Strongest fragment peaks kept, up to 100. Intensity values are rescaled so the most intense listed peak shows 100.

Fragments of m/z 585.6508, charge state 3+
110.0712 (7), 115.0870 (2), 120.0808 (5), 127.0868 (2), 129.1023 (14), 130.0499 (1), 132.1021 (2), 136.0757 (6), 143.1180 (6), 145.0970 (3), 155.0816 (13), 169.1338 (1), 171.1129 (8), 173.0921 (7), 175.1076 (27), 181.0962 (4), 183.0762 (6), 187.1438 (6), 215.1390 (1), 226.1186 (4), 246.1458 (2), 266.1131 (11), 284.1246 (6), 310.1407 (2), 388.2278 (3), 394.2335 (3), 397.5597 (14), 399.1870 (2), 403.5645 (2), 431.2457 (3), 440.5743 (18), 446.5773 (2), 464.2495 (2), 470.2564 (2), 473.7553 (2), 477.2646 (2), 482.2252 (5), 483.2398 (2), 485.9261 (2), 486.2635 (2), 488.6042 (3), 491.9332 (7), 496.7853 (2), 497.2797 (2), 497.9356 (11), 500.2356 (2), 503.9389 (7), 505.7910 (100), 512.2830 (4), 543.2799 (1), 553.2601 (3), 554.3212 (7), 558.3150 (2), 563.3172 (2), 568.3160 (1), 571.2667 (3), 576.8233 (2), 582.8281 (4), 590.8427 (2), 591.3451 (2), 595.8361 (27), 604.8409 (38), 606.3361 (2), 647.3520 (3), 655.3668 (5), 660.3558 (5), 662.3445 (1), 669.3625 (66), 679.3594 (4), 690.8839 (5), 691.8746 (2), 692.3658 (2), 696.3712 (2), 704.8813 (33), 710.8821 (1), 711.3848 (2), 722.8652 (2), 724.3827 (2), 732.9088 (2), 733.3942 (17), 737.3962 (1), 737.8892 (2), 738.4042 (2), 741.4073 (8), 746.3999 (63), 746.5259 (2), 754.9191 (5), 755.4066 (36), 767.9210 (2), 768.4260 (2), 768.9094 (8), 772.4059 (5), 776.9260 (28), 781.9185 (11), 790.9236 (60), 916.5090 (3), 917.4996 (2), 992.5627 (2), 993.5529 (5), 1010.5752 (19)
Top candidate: RRLAPITSDPTEATAVG (probable)
Molecular formula: C74H127N23O26
Mass error: -1.0 ppm
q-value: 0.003
From protein: Pyruvate kinase PKM (PKM, P14618)
Organism: Homo sapiens
Neutral mass: 1753.931 Da
Order taken from the database: R1-D9, V16-G17
Peak assignments: 175.1076 (y2), 246.1458 (y3), 1010.5752 (b9), 505.7910 (b9^2), 554.3212 (b10^2), 604.8409 (b11^2), 669.3625 (b12^2), 704.8813 (b13^2), 755.4066 (b14^2), 790.9236 (b15^2), 992.5627 (b9-H2O), 993.5529 (b9-NH3), 496.7853 (b9-H2O^2), 497.2797 (b9-NH3^2), 595.8361 (b11-H2O^2), 660.3558 (b12-H2O^2), 696.3712 (b13-NH3^2), 746.3999 (b14-H2O^2), 781.9185 (b15-H2O^2), 143.1180 (internal AV-CO), 145.0970 (internal AT-CO), 155.0816 (internal AT-H2O), 171.1129 (internal AV), 173.0921 (internal AT), 187.1438 (internal IT-CO), 215.1390 (internal IT), 399.1870 (internal PTEA), 500.2356 (internal PTEAT)

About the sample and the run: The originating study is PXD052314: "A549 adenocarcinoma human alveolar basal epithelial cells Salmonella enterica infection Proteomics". The study covers Escherichia coli and Homo sapiens. Digestion enzyme: none used. Precursors were fragmented using HCD; instrument: Orbitrap Exploris 480.